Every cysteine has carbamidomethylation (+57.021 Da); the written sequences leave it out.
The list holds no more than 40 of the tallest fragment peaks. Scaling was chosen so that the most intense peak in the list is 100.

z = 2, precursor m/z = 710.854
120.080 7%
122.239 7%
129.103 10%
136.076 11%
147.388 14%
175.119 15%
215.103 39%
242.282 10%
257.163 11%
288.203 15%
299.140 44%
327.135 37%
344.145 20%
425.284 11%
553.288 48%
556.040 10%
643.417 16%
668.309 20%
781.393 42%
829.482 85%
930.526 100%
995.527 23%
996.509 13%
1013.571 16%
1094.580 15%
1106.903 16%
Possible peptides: {"VDEM(ox)TGELEILR": 0.99}
PTMs: oxidation on M4
Monoisotopic mass: 1419.6915 Da
Explained intensity: 44%
Bond coverage: 7 of 11
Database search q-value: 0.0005
Species: Trichoplusia ni
Marked peaks:
120.080 7% [?]
122.239 7% [?]
129.103 10% [?]
136.076 11% [?]
147.388 14% [?]
175.119 15% [y1]
215.103 39% [b2]
242.282 10% [?]
257.163 11% [?]
288.203 15% [y2]
299.140 44% [?]
327.135 37% [?]
344.145 20% [b3]
425.284 11% [?]
553.288 48% [?]
556.040 10% [?]
643.417 16% [y5]
668.309 20% [?]
781.393 42% [?]
829.482 85% [y7]
930.526 100% [y8]
995.527 23% [?]
996.509 13% [?]
1013.571 16% [?]
1094.580 15% [?]
1106.903 16% [?]

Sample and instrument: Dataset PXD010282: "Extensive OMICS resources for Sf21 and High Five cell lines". Organisms in this study: Spodoptera frugiperda and Trichoplusia ni. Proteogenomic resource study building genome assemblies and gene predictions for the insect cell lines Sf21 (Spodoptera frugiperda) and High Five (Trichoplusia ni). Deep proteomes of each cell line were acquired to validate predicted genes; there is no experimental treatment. Sample details: strain: High Five; material: cells; extract: tryptic peptides, high pH reversed-phase prefractionated; method: MaxQuant Andromeda peak list, HCD FTMS. The peptides result from digestion with trypsin. Multiply charged fragments may be listed at their singly charged m/z, since the data were charge-deconvoluted.